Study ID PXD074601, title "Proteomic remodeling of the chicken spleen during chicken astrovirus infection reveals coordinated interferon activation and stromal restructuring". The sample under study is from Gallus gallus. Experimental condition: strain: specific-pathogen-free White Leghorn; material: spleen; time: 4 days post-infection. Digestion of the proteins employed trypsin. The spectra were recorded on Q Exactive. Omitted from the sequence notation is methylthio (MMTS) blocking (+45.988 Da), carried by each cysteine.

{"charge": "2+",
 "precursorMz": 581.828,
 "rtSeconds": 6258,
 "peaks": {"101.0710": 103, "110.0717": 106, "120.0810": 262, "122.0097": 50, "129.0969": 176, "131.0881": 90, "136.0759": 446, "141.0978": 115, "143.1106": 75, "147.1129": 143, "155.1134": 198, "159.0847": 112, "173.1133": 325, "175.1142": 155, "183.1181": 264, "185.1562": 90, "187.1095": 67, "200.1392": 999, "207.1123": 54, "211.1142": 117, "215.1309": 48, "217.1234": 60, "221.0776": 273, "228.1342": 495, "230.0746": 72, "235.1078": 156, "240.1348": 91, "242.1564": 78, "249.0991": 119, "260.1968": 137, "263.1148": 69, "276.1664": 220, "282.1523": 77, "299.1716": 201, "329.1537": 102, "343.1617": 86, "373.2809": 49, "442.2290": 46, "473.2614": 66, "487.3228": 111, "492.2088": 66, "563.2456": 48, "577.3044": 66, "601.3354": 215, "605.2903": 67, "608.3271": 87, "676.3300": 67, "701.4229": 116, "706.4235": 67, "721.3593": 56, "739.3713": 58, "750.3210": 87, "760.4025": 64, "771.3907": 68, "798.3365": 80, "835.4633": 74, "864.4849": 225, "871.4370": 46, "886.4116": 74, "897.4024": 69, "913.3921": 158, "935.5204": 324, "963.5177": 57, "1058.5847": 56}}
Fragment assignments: 147.1129 (y1+ +K), 260.1968 (y2+ +L), 373.2809 (y3+ +I), 487.3228 (y4+ +N), 701.4229 (y6+ +VD), 864.4849 (y7+ +Y), 935.5204 (y8+ +A), 228.1342 (b2+ +NL), 299.1716 (b3+ +A), 676.3300 (b6+ +YVD), 200.1392 (a2+), 343.1617 (int. DNI), 442.2290 (int. VDNI), 492.2088 (int. YVDN), 136.0759 (immonium Y)
Best match: NLAYVDNILK 99%
PTMs: none; Formula: C53H87N13O16; Calculated mass: 1161.6394 Da; Share of listed intensity explained: 40%; Bonds covered: 7 of 9; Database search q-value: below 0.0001; Protein: Serine/threonine-protein kinase N2 (PKN2, E1BYS6); Residues: 135-144; Species: Gallus gallus; Precursor neutral mass: 1161.641 Da